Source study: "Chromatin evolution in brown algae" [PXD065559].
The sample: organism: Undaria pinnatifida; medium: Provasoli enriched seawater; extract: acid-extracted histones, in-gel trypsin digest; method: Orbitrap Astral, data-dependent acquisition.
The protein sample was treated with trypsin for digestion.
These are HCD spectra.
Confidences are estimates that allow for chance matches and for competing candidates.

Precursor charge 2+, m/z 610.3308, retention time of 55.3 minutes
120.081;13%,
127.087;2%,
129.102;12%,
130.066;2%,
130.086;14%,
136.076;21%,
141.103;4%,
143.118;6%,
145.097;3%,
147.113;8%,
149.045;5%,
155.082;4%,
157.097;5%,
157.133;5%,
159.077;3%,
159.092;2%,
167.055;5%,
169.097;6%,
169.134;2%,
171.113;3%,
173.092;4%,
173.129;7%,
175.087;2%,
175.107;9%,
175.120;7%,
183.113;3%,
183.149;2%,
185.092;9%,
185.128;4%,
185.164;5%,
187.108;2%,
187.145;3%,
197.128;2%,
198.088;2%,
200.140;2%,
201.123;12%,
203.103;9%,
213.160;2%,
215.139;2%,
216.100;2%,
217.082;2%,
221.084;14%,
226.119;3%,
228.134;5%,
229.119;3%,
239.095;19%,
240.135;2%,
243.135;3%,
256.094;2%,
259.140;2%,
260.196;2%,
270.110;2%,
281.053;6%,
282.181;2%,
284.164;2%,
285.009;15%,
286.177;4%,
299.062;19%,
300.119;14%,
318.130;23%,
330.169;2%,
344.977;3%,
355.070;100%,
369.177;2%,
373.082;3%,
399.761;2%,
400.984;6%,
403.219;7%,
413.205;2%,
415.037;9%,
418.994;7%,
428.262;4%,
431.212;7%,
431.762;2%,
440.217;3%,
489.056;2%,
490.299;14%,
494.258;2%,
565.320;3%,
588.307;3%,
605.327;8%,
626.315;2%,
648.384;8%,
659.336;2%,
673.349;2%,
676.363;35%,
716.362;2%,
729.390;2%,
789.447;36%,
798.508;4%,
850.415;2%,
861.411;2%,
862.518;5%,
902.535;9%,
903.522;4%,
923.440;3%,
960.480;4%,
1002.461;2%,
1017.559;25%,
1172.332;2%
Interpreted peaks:
175.120,y1+ +R
490.299,y4+ +TLT
605.327,y5+ +D
676.363,y6+ +A
789.447,y7+ +I
902.535,y8+ +I
1017.559,y9+ +D
203.103,b2+ +TT
318.130,b3+ +D
431.212,b4+ +I
259.140,y2-NH3+
659.336,y6-NH3+
330.169,y6-NH3++
185.092,b2-H2O+
300.119,b3-H2O+
413.205,b4-H2O+
175.107,a2+
403.219,a4+
First choice: TTDIIADTLTR (secure)
Elemental formula: C51H90N14O20 | Monoisotopic mass: 1218.6456 Da | Backbone bonds with an ion: 7 of 10 | Precursor neutral mass: 1218.647 Da | Residues the ladder does not order: T8-T10